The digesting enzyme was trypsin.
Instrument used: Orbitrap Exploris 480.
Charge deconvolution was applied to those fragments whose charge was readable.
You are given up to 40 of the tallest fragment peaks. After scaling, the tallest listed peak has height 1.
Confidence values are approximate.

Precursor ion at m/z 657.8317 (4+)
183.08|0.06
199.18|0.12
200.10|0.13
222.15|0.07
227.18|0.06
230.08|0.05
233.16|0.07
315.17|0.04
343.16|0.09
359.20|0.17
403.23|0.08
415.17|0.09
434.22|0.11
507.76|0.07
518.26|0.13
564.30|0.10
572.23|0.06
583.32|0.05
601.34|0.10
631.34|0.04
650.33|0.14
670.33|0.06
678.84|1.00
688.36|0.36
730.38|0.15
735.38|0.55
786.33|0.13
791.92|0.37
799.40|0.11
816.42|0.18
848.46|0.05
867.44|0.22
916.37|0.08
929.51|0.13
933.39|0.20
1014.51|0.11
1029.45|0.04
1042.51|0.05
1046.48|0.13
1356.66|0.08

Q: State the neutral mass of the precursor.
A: 2627.298 Da, from (m/z − 1.00728) × 4.

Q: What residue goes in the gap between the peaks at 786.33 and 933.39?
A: The distance between the peaks is 147.06, which fits the residue mass of phenylalanine (F), 147.07.

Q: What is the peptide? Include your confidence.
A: AQENEVDFILLGGDLFHENKPSR
How sure: very high, 99%
Next best: -

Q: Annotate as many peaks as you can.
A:
b2-NH3: 183.08
internal IL-CO: 199.18
b2: 200.10
internal IL: 227.18
internal GGD: 230.08
internal NEV: 343.16
y3: 359.20
y7++: 434.22
y8++: 507.76
y9++: 564.30
b5: 572.23
y5: 601.34
y11++: 650.33
y12-NH3++: 670.33
y12++: 678.84
y6: 730.38
y13++: 735.38
b7: 786.33
y14++: 791.92
y15++: 848.46
y7: 867.44
b8-NH3: 916.37
b8: 933.39
y8: 1014.51
b9-NH3: 1029.45
b9: 1046.48
y12: 1356.66

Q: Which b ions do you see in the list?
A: b2, b5, b7, b8 and b9.

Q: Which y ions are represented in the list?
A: y3, y5, y6, y7, y8, y9, y11, y12, y13, y14 and y15.